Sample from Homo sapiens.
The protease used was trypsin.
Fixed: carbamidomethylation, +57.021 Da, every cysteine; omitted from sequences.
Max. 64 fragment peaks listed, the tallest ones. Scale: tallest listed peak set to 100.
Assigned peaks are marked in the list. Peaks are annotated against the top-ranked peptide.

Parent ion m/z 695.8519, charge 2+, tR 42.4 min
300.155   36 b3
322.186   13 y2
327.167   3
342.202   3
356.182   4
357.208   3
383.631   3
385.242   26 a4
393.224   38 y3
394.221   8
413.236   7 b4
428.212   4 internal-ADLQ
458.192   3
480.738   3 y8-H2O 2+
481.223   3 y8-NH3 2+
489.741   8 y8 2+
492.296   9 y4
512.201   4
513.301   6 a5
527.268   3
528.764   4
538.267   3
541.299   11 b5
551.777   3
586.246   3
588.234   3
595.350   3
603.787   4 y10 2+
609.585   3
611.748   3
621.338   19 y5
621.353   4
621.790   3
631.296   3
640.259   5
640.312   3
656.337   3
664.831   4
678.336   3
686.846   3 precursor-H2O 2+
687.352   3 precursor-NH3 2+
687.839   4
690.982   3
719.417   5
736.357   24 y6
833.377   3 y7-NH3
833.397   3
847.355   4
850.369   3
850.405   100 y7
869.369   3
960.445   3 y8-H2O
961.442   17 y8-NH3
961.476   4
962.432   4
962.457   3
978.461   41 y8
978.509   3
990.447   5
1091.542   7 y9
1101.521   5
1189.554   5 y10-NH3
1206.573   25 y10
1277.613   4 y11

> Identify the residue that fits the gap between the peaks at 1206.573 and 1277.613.
Difference 71.040, in line with alanine (A) (residue mass 71.037).

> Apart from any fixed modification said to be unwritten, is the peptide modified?
None to report.

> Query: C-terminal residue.
Arginine, i.e. R.

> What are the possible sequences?
1. LADLQNDEVAFR	confident

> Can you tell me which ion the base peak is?
m/z 850.405 is due to y7, that is, the last 7 residues (NDEVAFR), charge 1+.